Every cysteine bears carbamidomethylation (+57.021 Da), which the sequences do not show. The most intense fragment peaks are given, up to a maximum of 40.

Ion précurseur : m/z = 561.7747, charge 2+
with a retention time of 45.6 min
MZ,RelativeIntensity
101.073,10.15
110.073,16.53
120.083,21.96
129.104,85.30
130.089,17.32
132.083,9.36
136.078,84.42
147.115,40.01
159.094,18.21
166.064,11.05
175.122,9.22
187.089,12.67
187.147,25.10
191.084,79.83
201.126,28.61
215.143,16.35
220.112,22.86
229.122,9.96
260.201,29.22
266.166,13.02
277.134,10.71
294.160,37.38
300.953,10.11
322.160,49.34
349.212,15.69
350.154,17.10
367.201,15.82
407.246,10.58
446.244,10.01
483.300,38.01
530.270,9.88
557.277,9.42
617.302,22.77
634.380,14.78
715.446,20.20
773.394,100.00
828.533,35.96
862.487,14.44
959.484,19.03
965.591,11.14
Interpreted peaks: 147.115 y1 +K, 367.201 y3 +GY, 530.270 y4 +Y, 617.302 y5 +S, 773.394 y7 +GV, 959.484 y8 +W, 350.154 b2 +YW, 129.104 y1-H2O, 130.089 y1-NH3, 322.160 a2, 136.078 imm(Y), 159.094 imm(W)
Candidate: YWGVSYGYK
Reliability: 0.99
Monoisotopic mass: 1121.5182 Da; Precursor error: +14.8 ppm; Explained intensity: 46%; From protein: PTS mannose transporter subunit IID (levG, A0A1D2KE59); Protein's organism: Brochothrix thermosphacta; Precursor neutral mass: 1121.535 Da; Residues whose order the peaks leave open: G3-V4, G7-Y8

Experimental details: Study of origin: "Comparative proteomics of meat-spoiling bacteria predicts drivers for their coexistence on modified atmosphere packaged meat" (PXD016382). Experimental condition: material: bacterial cells; medium: meat simulation medium; time: exponential growth phase. The peptides result from digestion with trypsin. Tandem mass spectra were obtained on Q Exactive HF-X by means of HCD fragmentation.